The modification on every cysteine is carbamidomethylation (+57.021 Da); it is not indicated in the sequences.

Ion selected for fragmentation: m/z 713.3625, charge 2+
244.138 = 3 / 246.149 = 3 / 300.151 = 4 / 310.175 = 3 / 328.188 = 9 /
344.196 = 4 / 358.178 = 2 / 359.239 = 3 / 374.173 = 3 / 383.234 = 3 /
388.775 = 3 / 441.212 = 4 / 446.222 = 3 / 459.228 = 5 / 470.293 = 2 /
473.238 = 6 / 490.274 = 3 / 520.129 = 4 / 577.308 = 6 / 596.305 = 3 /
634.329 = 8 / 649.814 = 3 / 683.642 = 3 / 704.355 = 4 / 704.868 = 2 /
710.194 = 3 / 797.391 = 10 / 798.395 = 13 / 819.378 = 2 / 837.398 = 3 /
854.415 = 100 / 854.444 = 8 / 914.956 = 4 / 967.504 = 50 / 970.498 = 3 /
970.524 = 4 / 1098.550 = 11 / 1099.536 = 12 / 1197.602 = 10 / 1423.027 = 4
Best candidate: EVVMLGYGSMIAR
Estimated confidence: secure
Molecular formula: C62H104N16O18S2; Explained intensity: 70%; Bond coverage: 9 of 12; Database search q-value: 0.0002; Observed mass: 1424.710 Da
Peak labels: b3-H2O at 310.175, b3 at 328.188, int(VML) at 344.196, y3 at 359.239, b4-H2O at 441.212, b4 at 459.228, y4 at 490.274, y5 at 577.308, y6 at 634.329, prec-H2O++ at 704.355, y7 at 797.391, y8-NH3 at 837.398, y8 at 854.415, y9 at 967.504, y10 at 1098.550, y11 at 1197.602

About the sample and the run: The proteins were cleaved with trypsin. The instrument was timsTOF Pro.